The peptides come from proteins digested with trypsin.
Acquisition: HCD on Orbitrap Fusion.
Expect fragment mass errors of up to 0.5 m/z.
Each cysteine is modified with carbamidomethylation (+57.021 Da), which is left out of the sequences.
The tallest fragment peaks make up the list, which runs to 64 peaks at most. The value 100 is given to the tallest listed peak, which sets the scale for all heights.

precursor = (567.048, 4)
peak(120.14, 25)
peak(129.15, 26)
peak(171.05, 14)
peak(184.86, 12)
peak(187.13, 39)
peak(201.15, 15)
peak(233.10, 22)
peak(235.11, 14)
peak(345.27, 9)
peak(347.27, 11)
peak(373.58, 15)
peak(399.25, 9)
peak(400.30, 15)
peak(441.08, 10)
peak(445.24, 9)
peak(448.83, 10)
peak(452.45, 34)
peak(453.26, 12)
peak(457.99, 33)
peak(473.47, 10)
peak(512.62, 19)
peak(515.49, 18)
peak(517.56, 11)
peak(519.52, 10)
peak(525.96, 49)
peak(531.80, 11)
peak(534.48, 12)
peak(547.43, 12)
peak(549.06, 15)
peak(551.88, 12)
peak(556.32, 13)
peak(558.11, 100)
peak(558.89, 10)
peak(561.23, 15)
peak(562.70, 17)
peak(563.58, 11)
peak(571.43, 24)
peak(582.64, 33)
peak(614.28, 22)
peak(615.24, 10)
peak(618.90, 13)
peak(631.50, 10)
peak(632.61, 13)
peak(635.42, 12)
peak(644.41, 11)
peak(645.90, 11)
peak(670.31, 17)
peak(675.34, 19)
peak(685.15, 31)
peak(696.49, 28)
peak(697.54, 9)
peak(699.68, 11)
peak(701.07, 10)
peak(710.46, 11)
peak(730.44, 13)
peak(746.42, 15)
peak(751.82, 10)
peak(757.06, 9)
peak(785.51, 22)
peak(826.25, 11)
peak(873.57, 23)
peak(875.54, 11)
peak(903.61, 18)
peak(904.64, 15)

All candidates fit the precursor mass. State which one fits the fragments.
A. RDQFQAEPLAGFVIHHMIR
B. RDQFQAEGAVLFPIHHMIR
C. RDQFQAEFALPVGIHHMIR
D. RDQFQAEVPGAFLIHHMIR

Pick B, RDQFQAEGAVLFPIHHMIR.

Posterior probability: 0.99
Fragment ions: 120.14 [imm(F)], 129.15 [a1], 400.30 [b3], 452.45 [y7^2], 525.96 [y8^2], 547.43 [b4], 551.88 [b10^2], 556.32 [y4], 582.64 [y9^2], 675.34 [b5], 730.44 [b13^2], 746.42 [b6], 875.54 [b7], 903.61 [y7]